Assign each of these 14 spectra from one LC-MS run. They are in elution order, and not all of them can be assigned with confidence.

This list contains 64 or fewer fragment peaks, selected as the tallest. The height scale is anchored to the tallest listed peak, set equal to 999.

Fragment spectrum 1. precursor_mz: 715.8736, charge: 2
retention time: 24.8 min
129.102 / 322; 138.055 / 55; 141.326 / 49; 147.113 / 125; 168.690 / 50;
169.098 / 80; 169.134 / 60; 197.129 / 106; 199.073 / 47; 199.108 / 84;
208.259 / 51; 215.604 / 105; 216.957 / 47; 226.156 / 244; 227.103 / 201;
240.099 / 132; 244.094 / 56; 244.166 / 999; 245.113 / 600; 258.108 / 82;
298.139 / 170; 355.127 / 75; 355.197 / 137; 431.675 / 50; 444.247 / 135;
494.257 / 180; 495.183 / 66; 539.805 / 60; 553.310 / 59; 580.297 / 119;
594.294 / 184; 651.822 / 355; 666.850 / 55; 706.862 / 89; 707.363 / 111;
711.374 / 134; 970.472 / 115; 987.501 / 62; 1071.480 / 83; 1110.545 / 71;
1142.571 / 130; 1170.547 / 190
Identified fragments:
| m/z | ion |
|---|---|
| 129.102 | y1-H2O |
| 147.113 | y1 |
| 169.098 | int PA |
| 169.134 | a2 |
| 197.129 | b2 |
| 199.108 | int EP-CO |
| 226.156 | y2-H2O |
| 227.103 | int EP |
| 244.166 | y2 |
| 298.139 | int PAE |
| 355.197 | y3-H2O |
| 444.247 | y4 |
| 494.257 | b8^2 |
| 553.310 | b5 |
| 594.294 | b10^2 |
| 706.862 | prec-H2O^2 |
| 707.363 | prec-NH3^2 |
| 970.472 | b8-NH3 |
| 987.501 | b8 |
| 1170.547 | b10-NH3 |
Candidate sequences: {"VPAERYRDAEPK": "90%"}
Intensity explained: 60%

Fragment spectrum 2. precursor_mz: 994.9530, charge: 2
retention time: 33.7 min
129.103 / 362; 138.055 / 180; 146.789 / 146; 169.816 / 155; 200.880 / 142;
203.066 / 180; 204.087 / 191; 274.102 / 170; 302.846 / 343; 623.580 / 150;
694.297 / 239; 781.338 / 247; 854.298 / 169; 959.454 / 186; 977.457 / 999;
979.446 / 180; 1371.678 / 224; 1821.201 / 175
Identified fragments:
| m/z | ion |
|---|---|
| 129.103 | y1-H2O |
| 203.066 | b2 |
| 274.102 | b3 |
| 694.297 | y8 |
| 781.338 | y9 |
| 959.454 | y11-H2O |
| 977.457 | y11 |
| 1371.678 | y15 |
Candidate sequences: {"SDATENPSPIPVSGGGSSDSK": "90%"}
Intensity explained: 59%

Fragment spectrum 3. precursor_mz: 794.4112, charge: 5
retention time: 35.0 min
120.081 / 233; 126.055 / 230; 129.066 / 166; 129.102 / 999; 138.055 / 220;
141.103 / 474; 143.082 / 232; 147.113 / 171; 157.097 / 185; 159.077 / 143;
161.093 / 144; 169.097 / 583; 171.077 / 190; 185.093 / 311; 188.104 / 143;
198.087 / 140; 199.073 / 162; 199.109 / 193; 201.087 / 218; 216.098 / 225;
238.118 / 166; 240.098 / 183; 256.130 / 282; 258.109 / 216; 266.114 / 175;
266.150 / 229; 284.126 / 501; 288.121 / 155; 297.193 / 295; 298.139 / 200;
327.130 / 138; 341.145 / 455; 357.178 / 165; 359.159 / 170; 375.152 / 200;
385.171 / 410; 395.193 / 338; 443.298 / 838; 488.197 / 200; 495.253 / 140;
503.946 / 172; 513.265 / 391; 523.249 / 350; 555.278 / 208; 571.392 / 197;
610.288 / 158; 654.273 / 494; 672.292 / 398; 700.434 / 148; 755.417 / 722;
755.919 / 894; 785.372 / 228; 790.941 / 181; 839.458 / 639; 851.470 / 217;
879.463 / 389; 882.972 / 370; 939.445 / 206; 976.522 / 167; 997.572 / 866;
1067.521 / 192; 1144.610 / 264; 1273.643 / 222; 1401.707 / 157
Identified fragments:
| m/z | ion |
|---|---|
| 129.102 | y1-H2O |
| 147.113 | y1 |
| 201.087 | b2 |
| 238.118 | int SPA-H2O |
| 256.130 | int SPA |
| 266.150 | int APP |
| 284.126 | b3-H2O |
| 288.121 | int TGE |
| 297.193 | int KPA |
| 298.139 | int PAE |
| 341.145 | b4-H2O |
| 359.159 | b4 |
| 375.152 | int STGE |
| 385.171 | int PTGE |
| 395.193 | int PPAE |
| 443.298 | y4 |
| 488.197 | b5 |
| 503.946 | y14^3 |
| 513.265 | int PTGEK |
| 523.249 | int PPAEQ |
| 555.278 | int PAEEK |
| 571.392 | y5 |
| 672.292 | b7-H2O |
| 700.434 | y6 |
| 755.417 | y14^2 |
| 755.919 | y14^2+i |
| 785.372 | b8-H2O |
| 790.941 | y15^2 |
| 839.458 | y16^2 |
| 882.972 | y17^2 |
| 997.572 | y9 |
Candidate sequences: {"[+42.0106]-ASTGETTLPERPKEAAPPAEQSPAPTGEKPAEEKPAKK": "90%"}
Intensity explained: 61%

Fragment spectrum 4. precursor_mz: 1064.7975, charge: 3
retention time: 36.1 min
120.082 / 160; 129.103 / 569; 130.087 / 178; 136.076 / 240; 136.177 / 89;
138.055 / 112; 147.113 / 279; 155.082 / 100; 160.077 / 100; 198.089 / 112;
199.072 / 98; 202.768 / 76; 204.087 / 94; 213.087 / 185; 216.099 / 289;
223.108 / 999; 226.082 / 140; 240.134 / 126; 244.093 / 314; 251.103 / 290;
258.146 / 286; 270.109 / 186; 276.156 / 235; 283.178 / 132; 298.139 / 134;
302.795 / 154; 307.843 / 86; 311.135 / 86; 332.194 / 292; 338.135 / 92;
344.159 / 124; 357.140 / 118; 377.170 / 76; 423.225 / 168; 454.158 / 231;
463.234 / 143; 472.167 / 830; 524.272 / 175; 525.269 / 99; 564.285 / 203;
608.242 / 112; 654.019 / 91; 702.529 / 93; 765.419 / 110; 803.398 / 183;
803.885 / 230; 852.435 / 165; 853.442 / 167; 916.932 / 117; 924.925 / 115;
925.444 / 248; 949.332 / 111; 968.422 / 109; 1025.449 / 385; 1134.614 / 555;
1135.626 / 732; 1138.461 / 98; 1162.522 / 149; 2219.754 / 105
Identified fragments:
| m/z | ion |
|---|---|
| 129.103 | y1-H2O |
| 130.087 | y1-NH3 |
| 136.076 | Imm-Y |
| 147.113 | y1 |
| 223.108 | a2 |
| 251.103 | b2 |
| 258.146 | y2-NH3 |
| 332.194 | y3 |
| 338.135 | b3 |
| 344.159 | int SQQ |
| 463.234 | y4 |
| 564.285 | y5 |
| 1025.449 | y10 |
| 1162.522 | y11 |
Candidate sequences: {"SYSQQAYDSVRGETDNQTHGSSTETMGQK": "90%"}
Intensity explained: 34%

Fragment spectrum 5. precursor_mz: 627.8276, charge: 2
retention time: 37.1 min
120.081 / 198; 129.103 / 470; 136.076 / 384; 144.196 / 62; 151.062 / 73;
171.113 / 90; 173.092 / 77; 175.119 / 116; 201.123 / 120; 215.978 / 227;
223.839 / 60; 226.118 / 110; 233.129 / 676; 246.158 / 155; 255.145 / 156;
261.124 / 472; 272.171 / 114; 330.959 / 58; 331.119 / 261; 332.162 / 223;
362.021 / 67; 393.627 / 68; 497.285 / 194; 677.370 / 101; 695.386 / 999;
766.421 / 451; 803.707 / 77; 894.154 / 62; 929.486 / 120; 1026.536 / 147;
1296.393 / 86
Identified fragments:
| m/z | ion |
|---|---|
| 136.076 | Imm-Y |
| 175.119 | y1 |
| 201.123 | a2 |
| 226.118 | int PQ |
| 233.129 | int PY-CO |
| 255.145 | y2-NH3 |
| 261.124 | int PY |
| 272.171 | y2 |
| 332.162 | int PYA |
| 497.285 | y4 |
| 677.370 | y6-H2O |
| 695.386 | y6 |
| 766.421 | y7 |
| 929.486 | y8 |
| 1026.536 | y9 |
Candidate sequences: {"LDPYAPTPQPR": "99%"}
Intensity explained: 68%

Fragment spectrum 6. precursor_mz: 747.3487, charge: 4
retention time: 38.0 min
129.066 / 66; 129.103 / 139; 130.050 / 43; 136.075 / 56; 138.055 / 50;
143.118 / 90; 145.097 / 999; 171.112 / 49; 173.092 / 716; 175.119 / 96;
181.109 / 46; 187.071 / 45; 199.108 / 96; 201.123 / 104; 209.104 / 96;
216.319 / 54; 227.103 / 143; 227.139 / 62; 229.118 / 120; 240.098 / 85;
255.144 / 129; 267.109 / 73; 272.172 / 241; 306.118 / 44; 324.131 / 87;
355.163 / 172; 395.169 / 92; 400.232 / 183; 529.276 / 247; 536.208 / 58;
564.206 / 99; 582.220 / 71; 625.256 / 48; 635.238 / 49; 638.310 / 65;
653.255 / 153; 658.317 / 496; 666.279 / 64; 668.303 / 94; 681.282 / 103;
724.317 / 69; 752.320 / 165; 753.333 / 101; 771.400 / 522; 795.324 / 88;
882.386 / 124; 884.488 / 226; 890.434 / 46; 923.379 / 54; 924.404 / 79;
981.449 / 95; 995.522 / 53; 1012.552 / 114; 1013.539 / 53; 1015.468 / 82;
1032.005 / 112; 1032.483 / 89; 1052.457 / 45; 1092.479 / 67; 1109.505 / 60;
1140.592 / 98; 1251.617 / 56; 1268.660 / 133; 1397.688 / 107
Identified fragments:
| m/z | ion |
|---|---|
| 143.118 | int AV-CO |
| 145.097 | a2 |
| 171.112 | int AV |
| 173.092 | b2 |
| 175.119 | y1 |
| 181.109 | int HA-CO |
| 187.071 | int EG |
| 201.123 | int VE-CO |
| 209.104 | int HA |
| 229.118 | int VE |
| 255.144 | y2-NH3 |
| 267.109 | int EH |
| 272.172 | y2 |
| 306.118 | int GEH-H2O |
| 324.131 | int GEH |
| 355.163 | int EQP |
| 395.169 | int HEQ |
| 400.232 | y3 |
| 529.276 | y4 |
| 658.317 | y5 |
| 771.400 | y6 |
| 884.488 | y7 |
| 890.434 | y15^2 |
| 924.404 | b9 |
| 995.522 | y8-NH3 |
| 1012.552 | y8 |
| 1032.005 | y18^2 |
| 1092.479 | b11 |
| 1140.592 | y9 |
| 1251.617 | y10-NH3 |
| 1268.660 | y10 |
| 1397.688 | y11 |
Candidate sequences: {"TAVEEGEHAPADGTSHEQQQLLEEQPR": "99%"}
Intensity explained: 69%

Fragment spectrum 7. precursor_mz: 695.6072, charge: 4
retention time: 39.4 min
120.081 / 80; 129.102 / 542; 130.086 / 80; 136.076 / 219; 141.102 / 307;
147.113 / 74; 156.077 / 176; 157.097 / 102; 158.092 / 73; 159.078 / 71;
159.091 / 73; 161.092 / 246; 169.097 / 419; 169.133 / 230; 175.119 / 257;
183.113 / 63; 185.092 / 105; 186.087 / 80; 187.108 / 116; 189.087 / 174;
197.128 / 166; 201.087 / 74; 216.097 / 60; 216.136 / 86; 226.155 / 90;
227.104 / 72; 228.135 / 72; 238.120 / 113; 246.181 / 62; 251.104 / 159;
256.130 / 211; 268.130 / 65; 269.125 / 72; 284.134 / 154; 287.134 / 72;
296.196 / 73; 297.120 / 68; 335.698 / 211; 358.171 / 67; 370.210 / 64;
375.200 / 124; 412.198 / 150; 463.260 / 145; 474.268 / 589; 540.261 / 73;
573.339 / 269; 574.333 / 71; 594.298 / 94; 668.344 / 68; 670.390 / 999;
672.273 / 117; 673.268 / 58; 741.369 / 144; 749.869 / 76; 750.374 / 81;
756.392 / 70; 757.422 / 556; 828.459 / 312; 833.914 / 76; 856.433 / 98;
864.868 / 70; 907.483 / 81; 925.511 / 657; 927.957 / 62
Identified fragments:
| m/z | ion |
|---|---|
| 141.102 | int PA-CO |
| 157.097 | int SP-CO |
| 158.092 | y1-NH3 |
| 159.078 | int AS |
| 159.091 | Imm-W |
| 161.092 | a2 |
| 169.097 | int PA |
| 169.133 | int PV-CO |
| 175.119 | y1 |
| 185.092 | int SP |
| 189.087 | b2 |
| 197.128 | int PV |
| 201.087 | int EA |
| 216.097 | int SQ |
| 216.136 | int KS |
| 238.120 | int ASP-H2O |
| 256.130 | int ASP |
| 268.130 | b3-H2O |
| 287.134 | y2-NH3 |
| 296.196 | int PVV |
| 335.698 | y6^2 |
| 358.171 | y3-NH3 |
| 370.210 | y7-H2O^2 |
| 375.200 | y3 |
| 412.198 | int PWQ |
| 463.260 | y9^2 |
| 474.268 | y4 |
| 540.261 | int PWQQ |
| 573.339 | y5 |
| 670.390 | y6 |
| 757.422 | y7 |
| 828.459 | y8 |
| 856.433 | b7 |
| 925.511 | y9 |
| 927.957 | b17^2 |
Candidate sequences: {"TSPWQQKEEAKSQASPAPASPVVAER": "90%"}
Intensity explained: 70%

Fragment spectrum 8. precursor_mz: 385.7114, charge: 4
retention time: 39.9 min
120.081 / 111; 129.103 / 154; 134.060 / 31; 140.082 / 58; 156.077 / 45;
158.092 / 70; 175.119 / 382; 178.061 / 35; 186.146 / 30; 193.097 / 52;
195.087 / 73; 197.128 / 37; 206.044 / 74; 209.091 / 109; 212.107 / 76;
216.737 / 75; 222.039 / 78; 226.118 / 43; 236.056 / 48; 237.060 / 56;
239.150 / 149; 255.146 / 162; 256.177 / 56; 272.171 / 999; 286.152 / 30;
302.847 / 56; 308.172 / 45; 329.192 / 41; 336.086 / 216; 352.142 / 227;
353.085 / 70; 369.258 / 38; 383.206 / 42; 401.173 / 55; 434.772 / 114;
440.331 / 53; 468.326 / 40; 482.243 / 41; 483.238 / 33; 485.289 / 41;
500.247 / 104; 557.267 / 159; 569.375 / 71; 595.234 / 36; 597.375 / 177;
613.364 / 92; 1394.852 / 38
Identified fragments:
| m/z | ion |
|---|---|
| 158.092 | y1-NH3 |
| 175.119 | y1 |
| 255.146 | y2-NH3 |
| 256.177 | int VR |
| 272.171 | y2 |
| 286.152 | int RE |
| 369.258 | int VRI |
| 383.206 | y3-H2O |
| 434.772 | y7^2 |
| 468.326 | int VRIV |
| 500.247 | int VRED |
| 557.267 | b5 |
| 613.364 | y5 |
Candidate sequences: {"DGVREDVRIVEPR": "90%"}
Intensity explained: 47%

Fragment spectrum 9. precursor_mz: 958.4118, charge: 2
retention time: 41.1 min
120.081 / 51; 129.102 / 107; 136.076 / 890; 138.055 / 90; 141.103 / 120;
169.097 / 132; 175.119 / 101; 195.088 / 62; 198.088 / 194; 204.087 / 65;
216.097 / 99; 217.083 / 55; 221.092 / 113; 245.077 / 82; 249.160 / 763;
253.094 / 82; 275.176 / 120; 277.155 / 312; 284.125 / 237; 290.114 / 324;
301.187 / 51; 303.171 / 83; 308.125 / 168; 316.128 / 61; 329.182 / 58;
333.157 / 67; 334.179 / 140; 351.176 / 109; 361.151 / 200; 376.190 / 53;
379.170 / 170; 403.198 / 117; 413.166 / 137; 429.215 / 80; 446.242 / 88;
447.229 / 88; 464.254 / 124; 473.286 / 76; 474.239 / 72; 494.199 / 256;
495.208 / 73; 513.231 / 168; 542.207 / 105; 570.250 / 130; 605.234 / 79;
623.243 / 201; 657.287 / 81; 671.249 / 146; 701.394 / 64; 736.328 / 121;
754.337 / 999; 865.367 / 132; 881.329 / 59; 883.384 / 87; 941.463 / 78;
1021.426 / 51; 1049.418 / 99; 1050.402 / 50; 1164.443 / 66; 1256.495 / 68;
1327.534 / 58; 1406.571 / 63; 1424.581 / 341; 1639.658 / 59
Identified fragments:
| m/z | ion |
|---|---|
| 136.076 | Imm-Y |
| 141.103 | int AP-CO |
| 169.097 | int AP |
| 195.088 | int GH |
| 198.088 | int GSA-H2O |
| 216.097 | int GSA |
| 217.083 | int DE-CO |
| 221.092 | int YG |
| 245.077 | int DE |
| 249.160 | a2 |
| 253.094 | int HD |
| 277.155 | b2 |
| 284.125 | int PAD |
| 290.114 | int YGS-H2O |
| 308.125 | int YGS |
| 334.179 | b3 |
| 379.170 | int PSGH |
| 403.198 | b4-H2O |
| 413.166 | int PADE |
| 474.239 | b5-H2O |
| 494.199 | int PSGHD |
| 513.231 | y4 |
| 542.207 | int PADEE |
| 570.250 | y5 |
| 623.243 | int PSGHDE |
| 657.287 | y6 |
| 671.249 | int PADEEE |
| 736.328 | y7-H2O |
| 754.337 | y7 |
| 865.367 | y8-H2O |
| 883.384 | y8 |
| 1256.495 | y11 |
| 1327.534 | y12 |
| 1406.571 | y13-H2O |
| 1424.581 | y13 |
| 1639.658 | y16 |
Candidate sequences: {"LYGSAPADEEEPSGHDEL": "99%"}
Intensity explained: 76%

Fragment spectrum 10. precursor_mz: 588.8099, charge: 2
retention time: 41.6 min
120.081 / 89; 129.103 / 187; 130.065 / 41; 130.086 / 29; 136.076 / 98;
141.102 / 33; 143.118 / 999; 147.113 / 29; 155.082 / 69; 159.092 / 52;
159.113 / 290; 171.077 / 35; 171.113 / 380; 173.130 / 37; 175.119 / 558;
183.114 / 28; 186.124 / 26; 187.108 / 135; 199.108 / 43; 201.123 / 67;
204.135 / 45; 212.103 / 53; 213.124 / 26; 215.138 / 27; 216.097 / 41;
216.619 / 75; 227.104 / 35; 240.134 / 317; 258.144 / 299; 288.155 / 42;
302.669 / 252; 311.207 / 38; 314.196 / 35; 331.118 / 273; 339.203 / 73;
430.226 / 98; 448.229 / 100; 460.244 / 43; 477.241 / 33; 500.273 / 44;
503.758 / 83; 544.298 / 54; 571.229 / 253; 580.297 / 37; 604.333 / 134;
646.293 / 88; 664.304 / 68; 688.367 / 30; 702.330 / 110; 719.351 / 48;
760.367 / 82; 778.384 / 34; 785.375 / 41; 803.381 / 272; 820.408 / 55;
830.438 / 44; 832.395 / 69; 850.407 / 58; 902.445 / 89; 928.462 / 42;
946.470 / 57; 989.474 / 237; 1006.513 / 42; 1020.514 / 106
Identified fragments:
| m/z | ion |
|---|---|
| 143.118 | a2 |
| 159.092 | Imm-W |
| 159.113 | int SV-CO |
| 171.113 | b2 |
| 173.130 | int IS-CO |
| 175.119 | y1 |
| 183.114 | int IS-H2O |
| 187.108 | int SV |
| 201.123 | int IS |
| 240.134 | b3-H2O |
| 258.144 | b3 |
| 288.155 | int SVT |
| 314.196 | y2-NH3 |
| 339.203 | b4-H2O |
| 460.244 | y7^2 |
| 500.273 | y3-NH3 |
| 503.758 | y8^2 |
| 580.297 | prec-NH3^2 |
| 604.333 | y4 |
| 702.330 | y5-NH3 |
| 803.381 | y6-NH3 |
| 820.408 | y6 |
| 902.445 | y7-NH3 |
| 989.474 | y8-NH3 |
| 1006.513 | y8 |
Candidate sequences: {"GISVTDSWRR": "99%"}
Intensity explained: 61%

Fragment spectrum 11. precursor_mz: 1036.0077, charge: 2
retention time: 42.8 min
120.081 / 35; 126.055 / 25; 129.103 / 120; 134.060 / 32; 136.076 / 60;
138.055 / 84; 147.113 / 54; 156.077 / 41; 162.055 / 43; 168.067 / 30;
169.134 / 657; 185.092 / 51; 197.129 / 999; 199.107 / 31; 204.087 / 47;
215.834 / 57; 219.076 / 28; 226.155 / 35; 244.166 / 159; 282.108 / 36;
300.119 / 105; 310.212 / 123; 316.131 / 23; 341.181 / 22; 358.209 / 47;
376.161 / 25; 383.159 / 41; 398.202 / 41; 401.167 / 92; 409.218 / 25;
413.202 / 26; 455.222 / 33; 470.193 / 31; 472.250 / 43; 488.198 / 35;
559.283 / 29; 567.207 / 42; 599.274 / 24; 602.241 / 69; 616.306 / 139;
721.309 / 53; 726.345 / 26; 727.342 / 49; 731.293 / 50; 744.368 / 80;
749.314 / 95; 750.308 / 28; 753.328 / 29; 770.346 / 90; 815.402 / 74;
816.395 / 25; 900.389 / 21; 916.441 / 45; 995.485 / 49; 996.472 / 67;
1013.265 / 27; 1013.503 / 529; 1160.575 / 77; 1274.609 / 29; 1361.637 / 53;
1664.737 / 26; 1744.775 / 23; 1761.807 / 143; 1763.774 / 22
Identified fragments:
| m/z | ion |
|---|---|
| 120.081 | Imm-F |
| 129.103 | y1-H2O |
| 147.113 | y1 |
| 169.134 | a2 |
| 185.092 | int PS |
| 197.129 | b2 |
| 199.107 | int PT |
| 226.155 | y2-H2O |
| 244.166 | y2 |
| 282.108 | int PSD-H2O |
| 300.119 | int PSD |
| 310.212 | b3 |
| 341.181 | y3-NH3 |
| 358.209 | y3 |
| 398.202 | int PTAQ |
| 401.167 | int PSDT |
| 413.202 | int IPSD |
| 455.222 | y4-NH3 |
| 472.250 | y4 |
| 488.198 | int PSDTS |
| 559.283 | y5 |
| 599.274 | y6-NH3 |
| 602.241 | int PSDTSN |
| 616.306 | y6 |
| 727.342 | y7-NH3 |
| 744.368 | y7 |
| 815.402 | y8 |
| 916.441 | y9 |
| 995.485 | y10-H2O |
| 996.472 | y10-NH3 |
| 1013.503 | y10 |
| 1160.575 | y11 |
| 1274.609 | y12 |
| 1361.637 | y13 |
| 1664.737 | y16 |
| 1744.775 | y17-NH3 |
| 1761.807 | y17 |
Candidate sequences: {"PVIPSDTSNFPTAQGSNNPK": "99%"}
Intensity explained: 79%

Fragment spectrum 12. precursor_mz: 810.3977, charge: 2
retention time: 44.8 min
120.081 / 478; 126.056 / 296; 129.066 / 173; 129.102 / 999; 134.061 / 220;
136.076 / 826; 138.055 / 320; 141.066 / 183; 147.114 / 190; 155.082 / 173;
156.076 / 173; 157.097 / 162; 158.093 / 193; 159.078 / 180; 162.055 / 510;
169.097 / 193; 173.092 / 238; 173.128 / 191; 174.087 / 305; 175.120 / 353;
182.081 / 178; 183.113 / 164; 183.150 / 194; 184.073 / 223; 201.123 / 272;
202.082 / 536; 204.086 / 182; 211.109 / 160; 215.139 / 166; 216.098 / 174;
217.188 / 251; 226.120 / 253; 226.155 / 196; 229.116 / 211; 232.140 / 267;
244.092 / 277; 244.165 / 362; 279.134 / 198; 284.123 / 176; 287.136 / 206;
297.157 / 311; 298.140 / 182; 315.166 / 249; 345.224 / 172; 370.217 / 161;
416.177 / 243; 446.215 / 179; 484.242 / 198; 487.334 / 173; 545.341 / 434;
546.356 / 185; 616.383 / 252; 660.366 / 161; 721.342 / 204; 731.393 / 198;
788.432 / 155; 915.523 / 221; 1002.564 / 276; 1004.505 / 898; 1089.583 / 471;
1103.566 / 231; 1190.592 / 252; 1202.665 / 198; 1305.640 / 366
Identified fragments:
| m/z | ion |
|---|---|
| 158.093 | y1-NH3 |
| 174.087 | a2 |
| 175.120 | y1 |
| 184.073 | b2-H2O |
| 202.082 | b2 |
| 232.140 | y2 |
| 297.157 | b3-H2O |
| 298.140 | b3-NH3 |
| 315.166 | b3 |
| 345.224 | y3 |
| 545.341 | y5 |
| 660.366 | y6 |
| 788.432 | y7 |
| 1004.505 | y9 |
| 1103.566 | y10 |
| 1190.592 | y11 |
| 1305.640 | y12 |
Candidate sequences: {"NSIDSVSEQDSLLGR": "99%"}
Intensity explained: 30%

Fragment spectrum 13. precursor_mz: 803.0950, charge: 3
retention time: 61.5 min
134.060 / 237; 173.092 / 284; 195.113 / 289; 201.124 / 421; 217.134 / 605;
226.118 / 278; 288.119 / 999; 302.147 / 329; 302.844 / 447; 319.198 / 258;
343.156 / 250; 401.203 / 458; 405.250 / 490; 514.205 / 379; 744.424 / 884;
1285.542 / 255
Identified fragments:
| m/z | ion |
|---|---|
| 173.092 | b2 |
| 195.113 | int PP |
| 201.124 | y2-NH3 |
| 226.118 | int PQ |
| 288.119 | b3 |
| 319.198 | y3 |
| 401.203 | b4 |
| 405.250 | int PPPL |
| 744.424 | y7 |
Candidate sequences: {"TADIISPPPLPFGELDPQSITAK": "60%"}

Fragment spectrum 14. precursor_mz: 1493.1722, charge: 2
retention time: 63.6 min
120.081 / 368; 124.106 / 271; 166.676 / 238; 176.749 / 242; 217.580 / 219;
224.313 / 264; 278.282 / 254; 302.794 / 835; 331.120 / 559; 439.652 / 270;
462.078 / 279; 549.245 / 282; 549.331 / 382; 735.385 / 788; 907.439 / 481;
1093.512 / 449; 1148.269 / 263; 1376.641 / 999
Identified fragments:
| m/z | ion |
|---|---|
| 120.081 | Imm-F |
| 735.385 | y7 |
| 907.439 | y9 |
| 1093.512 | y10 |
| 1376.641 | y12 |
Candidate sequences: {"LDFNDDGNYDVLEVPWWGDGESTLTK": "60%"}

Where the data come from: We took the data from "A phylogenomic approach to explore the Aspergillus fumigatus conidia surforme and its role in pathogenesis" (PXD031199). Conditions of this sample: material: conidial surface peptides (trypsin shaving); medium: potato dextrose agar. The proteins were cleaved with trypsin. The peptides were measured on Q Exactive HF.